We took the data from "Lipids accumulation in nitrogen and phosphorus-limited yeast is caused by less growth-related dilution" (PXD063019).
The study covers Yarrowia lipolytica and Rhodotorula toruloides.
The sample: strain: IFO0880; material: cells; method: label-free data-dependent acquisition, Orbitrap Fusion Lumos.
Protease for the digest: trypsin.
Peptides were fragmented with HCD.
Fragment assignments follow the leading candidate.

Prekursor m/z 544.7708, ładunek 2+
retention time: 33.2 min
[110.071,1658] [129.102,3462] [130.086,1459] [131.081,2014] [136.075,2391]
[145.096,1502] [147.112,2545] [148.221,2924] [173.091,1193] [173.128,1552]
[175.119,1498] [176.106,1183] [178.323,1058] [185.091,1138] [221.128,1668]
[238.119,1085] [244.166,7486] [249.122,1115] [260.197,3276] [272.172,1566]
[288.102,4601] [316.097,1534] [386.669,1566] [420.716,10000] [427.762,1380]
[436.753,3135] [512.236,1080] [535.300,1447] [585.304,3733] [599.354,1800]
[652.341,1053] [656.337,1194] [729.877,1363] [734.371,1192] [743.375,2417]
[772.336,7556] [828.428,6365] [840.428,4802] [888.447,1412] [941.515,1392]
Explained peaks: y1 (175.119), y2 (272.172), y5 (585.304), y6 (656.337), y7 (743.375), y8 (840.428), y8++ (420.716), b2 (249.122), a2 (221.128)
Ranked matches: {"FTPSAPSEPR": "very strong"}
Modified residues: none | Theoretical neutral mass: 1087.5298 Da | Mass error: -2.5 ppm | Backbone bonds with an ion: 6 of 9 | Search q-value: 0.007 | Observed mass: 1087.527 Da